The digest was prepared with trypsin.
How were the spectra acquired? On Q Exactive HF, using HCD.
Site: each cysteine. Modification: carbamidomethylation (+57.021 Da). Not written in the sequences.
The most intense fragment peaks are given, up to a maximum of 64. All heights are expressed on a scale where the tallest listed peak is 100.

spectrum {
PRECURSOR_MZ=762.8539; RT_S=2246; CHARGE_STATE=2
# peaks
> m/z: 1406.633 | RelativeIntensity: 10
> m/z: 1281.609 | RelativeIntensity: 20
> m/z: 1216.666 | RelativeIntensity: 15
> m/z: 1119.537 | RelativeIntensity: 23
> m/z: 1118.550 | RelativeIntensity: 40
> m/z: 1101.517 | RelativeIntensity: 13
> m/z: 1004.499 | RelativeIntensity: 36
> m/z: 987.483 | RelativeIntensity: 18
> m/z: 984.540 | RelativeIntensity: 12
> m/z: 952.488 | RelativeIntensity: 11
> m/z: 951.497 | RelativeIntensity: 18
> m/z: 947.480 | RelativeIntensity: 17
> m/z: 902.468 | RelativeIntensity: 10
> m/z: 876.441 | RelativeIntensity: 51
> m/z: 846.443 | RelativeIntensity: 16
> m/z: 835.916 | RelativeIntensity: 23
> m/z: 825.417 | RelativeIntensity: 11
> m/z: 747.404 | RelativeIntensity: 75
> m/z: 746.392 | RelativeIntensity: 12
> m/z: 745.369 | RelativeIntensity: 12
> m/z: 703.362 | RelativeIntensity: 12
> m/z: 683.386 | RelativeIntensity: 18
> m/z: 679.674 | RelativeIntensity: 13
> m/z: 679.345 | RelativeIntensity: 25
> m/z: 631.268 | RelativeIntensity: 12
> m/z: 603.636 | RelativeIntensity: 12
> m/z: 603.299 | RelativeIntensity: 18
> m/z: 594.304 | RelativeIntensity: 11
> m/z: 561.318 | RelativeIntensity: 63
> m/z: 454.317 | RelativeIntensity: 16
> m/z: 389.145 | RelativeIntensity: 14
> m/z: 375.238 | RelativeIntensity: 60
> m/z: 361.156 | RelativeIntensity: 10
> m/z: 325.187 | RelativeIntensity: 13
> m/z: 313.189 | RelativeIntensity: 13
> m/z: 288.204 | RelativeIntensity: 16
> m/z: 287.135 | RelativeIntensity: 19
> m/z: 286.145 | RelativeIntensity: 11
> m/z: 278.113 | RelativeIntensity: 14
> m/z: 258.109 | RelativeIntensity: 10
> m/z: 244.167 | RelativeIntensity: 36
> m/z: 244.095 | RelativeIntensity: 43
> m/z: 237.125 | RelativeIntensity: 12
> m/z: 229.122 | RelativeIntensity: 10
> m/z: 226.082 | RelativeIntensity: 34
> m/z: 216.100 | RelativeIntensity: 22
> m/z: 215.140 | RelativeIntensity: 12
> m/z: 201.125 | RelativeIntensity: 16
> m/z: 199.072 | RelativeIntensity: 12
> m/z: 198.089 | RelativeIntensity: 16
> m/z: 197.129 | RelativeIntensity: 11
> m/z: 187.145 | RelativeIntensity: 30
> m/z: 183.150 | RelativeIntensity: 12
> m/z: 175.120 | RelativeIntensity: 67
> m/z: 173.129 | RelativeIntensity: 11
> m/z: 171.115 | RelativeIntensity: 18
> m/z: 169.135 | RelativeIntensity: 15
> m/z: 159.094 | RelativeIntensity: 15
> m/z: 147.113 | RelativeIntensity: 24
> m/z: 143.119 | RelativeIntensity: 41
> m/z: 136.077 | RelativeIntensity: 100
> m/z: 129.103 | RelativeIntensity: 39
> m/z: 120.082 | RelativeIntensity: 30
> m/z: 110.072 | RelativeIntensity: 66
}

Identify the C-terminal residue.
It is arginine (R).

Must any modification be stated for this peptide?
No, there is none to report.

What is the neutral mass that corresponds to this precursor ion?
Neutral mass = 2 × (m/z − 1.00728) = 1523.693 Da.

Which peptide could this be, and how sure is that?
ENYNQEWWSLR - 0.99

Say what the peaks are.
mz,ion
136.077,Y immonium
159.094,W immonium
173.129,SL-CO internal
175.120,y1
201.125,SL internal
216.100,a2
226.082,b2-H2O
244.095,b2
258.109,QE internal
278.113,NY internal
288.204,y2
375.238,y3
389.145,b3-H2O
561.318,y4
747.404,y5
876.441,y6
987.483,y7-NH3
1004.499,y7
1101.517,y8-NH3
1118.550,y8
1281.609,y9